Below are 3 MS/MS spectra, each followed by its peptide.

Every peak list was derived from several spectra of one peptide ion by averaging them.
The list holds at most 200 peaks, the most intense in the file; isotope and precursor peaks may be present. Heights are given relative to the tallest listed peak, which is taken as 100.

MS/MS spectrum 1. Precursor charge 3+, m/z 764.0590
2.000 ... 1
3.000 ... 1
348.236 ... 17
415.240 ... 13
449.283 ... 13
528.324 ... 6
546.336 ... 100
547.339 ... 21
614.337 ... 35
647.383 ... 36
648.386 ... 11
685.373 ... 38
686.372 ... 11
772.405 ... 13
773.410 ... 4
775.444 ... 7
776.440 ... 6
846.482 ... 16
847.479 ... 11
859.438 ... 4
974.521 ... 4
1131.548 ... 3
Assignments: y2 +GK[iTRAQ4plex] 348.236; y3 +T 449.283; y4 +P 546.336; y5 +T 647.383; y6 +Q 775.444; y7 +A 846.482; b3 +[iTRAQ4plex]-AAQ 415.240; b5 +QA 614.337; b6 +A 685.373; b7 +S 772.405; b8 +S 859.438; b11 +SGQ 1131.548; y4-H2O 528.324; y4 iso1 547.339; y5 iso1 648.386; b6 iso1 686.372; b7 iso1 773.410; y6 iso1 776.440; y7 iso1 847.479
Match: [iTRAQ4plex]-AAQQAASSSGQGQQAQTPTGK[iTRAQ4plex] (99%)
Formula: C87[13C]6H156N30[15N]2O35

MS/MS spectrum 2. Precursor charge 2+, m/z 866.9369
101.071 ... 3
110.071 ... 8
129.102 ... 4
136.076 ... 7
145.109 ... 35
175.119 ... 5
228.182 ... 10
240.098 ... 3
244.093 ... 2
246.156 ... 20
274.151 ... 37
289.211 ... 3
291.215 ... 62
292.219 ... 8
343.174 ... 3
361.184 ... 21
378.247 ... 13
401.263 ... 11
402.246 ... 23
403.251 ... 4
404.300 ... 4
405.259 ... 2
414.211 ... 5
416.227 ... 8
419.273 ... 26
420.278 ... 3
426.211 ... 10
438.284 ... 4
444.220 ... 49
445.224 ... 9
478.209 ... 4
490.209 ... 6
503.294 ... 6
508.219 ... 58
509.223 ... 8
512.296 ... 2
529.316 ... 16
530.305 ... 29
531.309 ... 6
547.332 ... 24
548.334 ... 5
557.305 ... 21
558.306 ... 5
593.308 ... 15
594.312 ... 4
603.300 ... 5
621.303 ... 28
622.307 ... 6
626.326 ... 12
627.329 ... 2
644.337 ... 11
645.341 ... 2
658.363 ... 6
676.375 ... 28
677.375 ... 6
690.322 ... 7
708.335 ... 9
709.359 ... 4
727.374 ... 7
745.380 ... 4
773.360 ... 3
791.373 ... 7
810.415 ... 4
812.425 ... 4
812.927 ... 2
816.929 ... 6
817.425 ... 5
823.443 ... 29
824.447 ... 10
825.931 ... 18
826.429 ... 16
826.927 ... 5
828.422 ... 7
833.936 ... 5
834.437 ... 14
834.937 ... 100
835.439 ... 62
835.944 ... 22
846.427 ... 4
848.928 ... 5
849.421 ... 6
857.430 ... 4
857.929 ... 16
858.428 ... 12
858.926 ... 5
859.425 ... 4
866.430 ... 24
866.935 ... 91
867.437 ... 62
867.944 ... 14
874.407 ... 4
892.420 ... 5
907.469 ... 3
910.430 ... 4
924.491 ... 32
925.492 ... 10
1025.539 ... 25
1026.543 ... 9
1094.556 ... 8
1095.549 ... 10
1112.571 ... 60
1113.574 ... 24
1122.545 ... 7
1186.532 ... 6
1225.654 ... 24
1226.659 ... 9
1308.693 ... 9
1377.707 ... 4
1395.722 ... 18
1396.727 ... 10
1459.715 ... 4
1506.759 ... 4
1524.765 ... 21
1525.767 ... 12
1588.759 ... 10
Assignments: y1 +K[iTRAQ4plex] 291.215; y2 +Q 419.273; y3 +Q 547.332; y4 +E 676.375; y5 +F 823.443; y6 +T 924.491; y7 +T 1025.539; y8 +S 1112.571; y9 +I 1225.654; y11 +SM[Oxidation] 1459.715; b1 +[iTRAQ4plex]-E 274.151; b2 +S 361.184; b3 +M[Oxidation] 508.219; b4 +I 621.303; b5 +S 708.335; b7 +TT 910.430; b9 +FE 1186.532; y2-H2O 401.263; y2-NH3 402.246; y3-H2O 529.316; y3-NH3 530.305; y4-H2O 658.363; y6-NH3 907.469; y8-H2O 1094.556; y8-NH3 1095.549; y10-CH4SO 1308.693; y11-CH4SO 1395.722; b2-H2O 343.174; b3-CH4SO 444.220; b3-H2O 490.209; b4-CH4SO 557.305; b5-CH4SO 644.337; b5-H2O 690.322; b6-CH4SO 745.380; b6-H2O 791.373; b7-CH4SO 846.427; b7-H2O 892.420; b9-CH4SO 1122.545; a1 246.156; a4 593.308; precursor-CH4SO^2 834.937; precursor-H2O^2 857.929; precursor^2 866.935; imm Q 101.071; intact tag 145.109; y1 iso1 292.219; y2-NH3 iso1 403.251; y2 iso1 420.278; b3-CH4SO iso1 445.224; b3 iso1 509.223; y3-NH3 iso1 531.309; y3 iso1 548.334; b4-CH4SO iso1 558.306; a4 iso1 594.312; b4 iso1 622.307; b5-CH4SO iso1 645.341; y4 iso1 677.375; y5 iso1 824.447; precursor-CH4SO^2 iso1 835.439; precursor-CH4SO^2 iso2 835.944; precursor-H2O^2 iso1 858.428; precursor-H2O^2 iso2 858.926; precursor-H2O^2 iso3 859.425; precursor^2 iso1 867.437; precursor^2 iso2 867.944; y6 iso1 925.492; y7 iso1 1026.543; y8 iso1 1113.574; y9 iso1 1226.659; y11-CH4SO iso1 1396.727
Match: [iTRAQ4plex]-ESM[Oxidation]ISTTFEQQK[iTRAQ4plex] (99%)
Formula: C68[13C]6H121N17[15N]2O26S

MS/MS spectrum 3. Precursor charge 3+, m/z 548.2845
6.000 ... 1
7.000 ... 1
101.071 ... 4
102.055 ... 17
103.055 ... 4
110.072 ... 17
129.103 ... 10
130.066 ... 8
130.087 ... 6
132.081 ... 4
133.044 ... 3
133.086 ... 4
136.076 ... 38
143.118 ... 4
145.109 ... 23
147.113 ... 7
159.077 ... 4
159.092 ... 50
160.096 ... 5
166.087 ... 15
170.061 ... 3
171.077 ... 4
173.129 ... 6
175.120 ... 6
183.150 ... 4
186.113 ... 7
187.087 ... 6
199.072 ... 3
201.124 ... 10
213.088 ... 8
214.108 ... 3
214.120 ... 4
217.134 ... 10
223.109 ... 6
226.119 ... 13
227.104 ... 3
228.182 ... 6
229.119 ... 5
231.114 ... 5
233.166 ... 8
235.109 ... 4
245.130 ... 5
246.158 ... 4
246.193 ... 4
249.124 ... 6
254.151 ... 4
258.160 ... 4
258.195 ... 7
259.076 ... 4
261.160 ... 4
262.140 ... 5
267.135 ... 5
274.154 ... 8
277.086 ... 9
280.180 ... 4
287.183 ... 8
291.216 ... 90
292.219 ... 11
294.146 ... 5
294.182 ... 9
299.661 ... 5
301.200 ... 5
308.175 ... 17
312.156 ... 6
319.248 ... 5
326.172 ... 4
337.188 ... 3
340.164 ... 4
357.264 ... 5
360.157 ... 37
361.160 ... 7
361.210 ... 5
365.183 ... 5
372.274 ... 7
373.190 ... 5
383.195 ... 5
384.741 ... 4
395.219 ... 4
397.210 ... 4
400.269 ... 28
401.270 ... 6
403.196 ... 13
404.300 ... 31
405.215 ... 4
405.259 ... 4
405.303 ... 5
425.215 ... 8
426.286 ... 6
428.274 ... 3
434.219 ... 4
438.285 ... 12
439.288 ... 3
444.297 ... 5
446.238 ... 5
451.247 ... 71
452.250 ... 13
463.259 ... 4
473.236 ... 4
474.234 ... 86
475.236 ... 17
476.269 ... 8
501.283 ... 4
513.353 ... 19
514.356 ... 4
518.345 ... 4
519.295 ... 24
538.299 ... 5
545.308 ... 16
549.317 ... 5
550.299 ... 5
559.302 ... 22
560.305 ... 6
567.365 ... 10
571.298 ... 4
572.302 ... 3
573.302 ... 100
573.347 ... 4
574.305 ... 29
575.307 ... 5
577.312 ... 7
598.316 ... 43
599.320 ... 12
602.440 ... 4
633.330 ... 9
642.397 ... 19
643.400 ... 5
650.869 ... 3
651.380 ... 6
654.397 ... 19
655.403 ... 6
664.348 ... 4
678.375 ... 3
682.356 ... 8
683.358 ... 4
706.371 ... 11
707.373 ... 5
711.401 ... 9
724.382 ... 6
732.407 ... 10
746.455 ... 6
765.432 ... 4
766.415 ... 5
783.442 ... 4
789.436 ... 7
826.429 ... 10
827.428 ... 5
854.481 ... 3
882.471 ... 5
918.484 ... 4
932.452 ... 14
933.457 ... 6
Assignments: y1 +K[iTRAQ4plex] 291.216; y2 +C[Carbamidomethyl] 451.247; y3 +F 598.316; y3^2 299.661; y4 +L 711.401; y5 +D 826.429; b1 +[iTRAQ4plex]-E 274.154; b2 +E 403.196; b3 +A 474.234; b4 +V 573.302; b7 +PFD 932.452; y2-NH3 434.219; a1 246.158; a3 446.238; a4 545.308; PFD internal 360.157; EAVP internal 397.210; PFDL internal 473.236; imm E 102.055; imm C(cam) 133.044; intact tag 145.109; y1 iso1 292.219; PFD internal iso1 361.160; y2 iso1 452.250; b3 iso1 475.236; b4 iso1 574.305; b4 iso2 575.307; y3 iso1 599.320; y5 iso1 827.428; b7 iso1 933.457
Match: [iTRAQ4plex]-EEAVPFDLFC[Carbamidomethyl]K[iTRAQ4plex] (99%)
Formula: C70[13C]6H115N15[15N]2O21S

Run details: Taxon: Plasmodium falciparum. Fragment ions were generated by HCD.